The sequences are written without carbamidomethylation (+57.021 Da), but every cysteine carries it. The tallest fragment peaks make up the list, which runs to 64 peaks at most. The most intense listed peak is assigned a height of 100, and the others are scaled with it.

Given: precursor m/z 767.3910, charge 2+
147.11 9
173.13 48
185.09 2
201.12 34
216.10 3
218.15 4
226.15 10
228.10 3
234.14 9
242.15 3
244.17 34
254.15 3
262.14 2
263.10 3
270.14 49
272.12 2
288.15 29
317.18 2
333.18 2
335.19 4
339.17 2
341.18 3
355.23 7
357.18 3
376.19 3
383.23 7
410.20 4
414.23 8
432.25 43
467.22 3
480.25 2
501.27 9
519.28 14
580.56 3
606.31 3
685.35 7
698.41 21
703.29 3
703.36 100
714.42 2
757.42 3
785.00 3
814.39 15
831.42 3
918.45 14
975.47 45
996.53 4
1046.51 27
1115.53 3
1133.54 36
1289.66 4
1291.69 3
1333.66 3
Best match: SLSLSAGSQPSSPTSK (0.99)
Formula: C63H108N18O26
Calculated monoisotopic mass: 1532.7682 Da
Bonds covered: 14 of 15
Species: Cajanus cajan
Precursor neutral mass: 1532.767 Da
Residues the ladder does not order: S1-L2
Assignments: b8 703.36, b3-H2O 270.14, a2 173.13, y10 975.47, y4 432.25, y12 1133.54, b2 201.12, b3 288.15, y11 1046.51, b9-NH3 814.39, y5 519.28, y9 918.45, y1 147.11, y5-H2O 501.27, y2 234.14, y4-H2O 414.23, b4-H2O 383.23, b8-H2O 685.35, y3 335.19, y14 1333.66, y12-H2O 1115.53, internal SQ 216.10, y6 606.31, b9 831.42, internal PSS 272.12, internal PS 185.09, y3-H2O 317.18

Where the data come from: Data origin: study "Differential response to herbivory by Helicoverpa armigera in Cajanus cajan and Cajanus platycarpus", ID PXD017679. The sample was sourced from Cajanus cajan. The sample: material: leaf. The digest was prepared with trypsin. Analysis was carried out on Q Exactive HF.